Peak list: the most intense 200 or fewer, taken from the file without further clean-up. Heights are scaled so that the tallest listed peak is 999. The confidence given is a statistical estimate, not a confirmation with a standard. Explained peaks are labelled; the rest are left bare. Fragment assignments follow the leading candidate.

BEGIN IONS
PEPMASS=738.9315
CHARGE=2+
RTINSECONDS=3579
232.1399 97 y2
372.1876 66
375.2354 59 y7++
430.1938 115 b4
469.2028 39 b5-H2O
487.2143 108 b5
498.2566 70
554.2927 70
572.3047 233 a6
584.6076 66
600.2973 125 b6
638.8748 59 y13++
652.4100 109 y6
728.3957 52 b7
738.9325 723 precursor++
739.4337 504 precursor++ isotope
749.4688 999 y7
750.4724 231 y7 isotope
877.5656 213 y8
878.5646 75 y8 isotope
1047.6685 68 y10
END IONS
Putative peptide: K(lac)GGDGIKPPPIIGR, probability 75%

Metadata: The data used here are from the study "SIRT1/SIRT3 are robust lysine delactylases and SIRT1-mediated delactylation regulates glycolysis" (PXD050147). Source species: Homo sapiens. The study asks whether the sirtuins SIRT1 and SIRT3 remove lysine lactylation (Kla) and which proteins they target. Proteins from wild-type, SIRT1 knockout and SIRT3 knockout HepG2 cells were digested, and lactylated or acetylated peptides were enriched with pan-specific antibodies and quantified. HepG2 cell lysates were digested in solution with trypsin. Peptides were enriched with pan anti-Kla or pan anti-Kac antibody beads in NETN buffer, eluted with 0.1% TFA, and analysed label-free on a Q Exactive HF. Conditions of this sample: strain: HepG2; material: cells; health: hepatoblastoma; genotype: SIRT1 knockout; extract: lysine lactylation peptide enrichment (pan anti-Kla). The proteins were cleaved with trypsin. Fragmentation: HCD; instrument: Q Exactive HF.